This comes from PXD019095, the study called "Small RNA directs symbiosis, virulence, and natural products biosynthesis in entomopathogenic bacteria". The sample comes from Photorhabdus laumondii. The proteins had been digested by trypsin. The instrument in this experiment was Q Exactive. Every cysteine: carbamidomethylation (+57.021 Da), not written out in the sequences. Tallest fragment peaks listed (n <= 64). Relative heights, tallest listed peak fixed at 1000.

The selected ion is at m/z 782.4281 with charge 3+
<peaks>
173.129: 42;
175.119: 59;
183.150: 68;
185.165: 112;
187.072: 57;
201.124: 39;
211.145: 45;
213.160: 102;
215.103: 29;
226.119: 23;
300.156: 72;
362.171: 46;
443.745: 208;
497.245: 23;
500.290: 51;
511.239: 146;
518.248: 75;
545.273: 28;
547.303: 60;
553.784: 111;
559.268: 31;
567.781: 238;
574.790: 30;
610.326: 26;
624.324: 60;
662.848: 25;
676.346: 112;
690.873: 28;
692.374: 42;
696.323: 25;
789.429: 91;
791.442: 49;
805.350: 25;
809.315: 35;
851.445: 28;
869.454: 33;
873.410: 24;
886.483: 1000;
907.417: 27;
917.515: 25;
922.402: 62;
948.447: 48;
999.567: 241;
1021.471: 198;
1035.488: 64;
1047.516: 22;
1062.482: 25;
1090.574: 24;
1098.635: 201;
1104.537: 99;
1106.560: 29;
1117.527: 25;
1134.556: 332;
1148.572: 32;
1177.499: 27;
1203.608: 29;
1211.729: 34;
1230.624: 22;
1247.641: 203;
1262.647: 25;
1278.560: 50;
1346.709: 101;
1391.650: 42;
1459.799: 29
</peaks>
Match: VIVN(+0.98)DHNNNLLVLPLEQMLR
Posterior probability: 35%
Also possible: VIVNDHN(+0.98)NNLLVLPLEQMLR - 35%; VIVNDHNN(+0.98)NLLVLPLEQMLR - 25%
The doubt is over which residue is modified.
Source protein: Protein HflK (hflK, A0A6L9JV87)
Protein positions: 333-352
Annotation under the best match:
<peaks>
173.129: 42 [?];
175.119: 59 [y1+];
183.150: 68 [internal LP-CO];
185.165: 112 [a2+];
187.072: 57 [?];
201.124: 39 [?];
211.145: 45 [internal LP];
213.160: 102 [b2+];
215.103: 29 [internal VN(+0.98)];
226.119: 23 [?];
300.156: 72 [?];
362.171: 46 [?];
443.745: 208 [y7++];
497.245: 23 [?];
500.290: 51 [y8++];
511.239: 146 [b9++];
518.248: 75 [?];
545.273: 28 [?];
547.303: 60 [y4+];
553.784: 111 [?];
559.268: 31 [b10-NH3++];
567.781: 238 [b10++];
574.790: 30 [?];
610.326: 26 [?];
624.324: 60 [b11++];
662.848: 25 [?];
676.346: 112 [y5+];
690.873: 28 [?];
692.374: 42 [?];
696.323: 25 [?];
789.429: 91 [y6+];
791.442: 49 [?];
805.350: 25 [?];
809.315: 35 [?];
851.445: 28 [?];
869.454: 33 [y7-NH3+];
873.410: 24 [?];
886.483: 1000 [y7+];
907.417: 27 [?];
917.515: 25 [?];
922.402: 62 [?];
948.447: 48 [?];
999.567: 241 [y8+];
1021.471: 198 [b9+];
1035.488: 64 [?];
1047.516: 22 [?];
1062.482: 25 [?];
1090.574: 24 [?];
1098.635: 201 [y9+];
1104.537: 99 [?];
1106.560: 29 [a10+];
1117.527: 25 [b10-NH3+];
1134.556: 332 [b10+];
1148.572: 32 [?];
1177.499: 27 [?];
1203.608: 29 [?];
1211.729: 34 [y10+];
1230.624: 22 [b11-NH3+];
1247.641: 203 [b11+];
1262.647: 25 [?];
1278.560: 50 [?];
1346.709: 101 [b12+];
1391.650: 42 [?];
1459.799: 29 [b13+]
</peaks>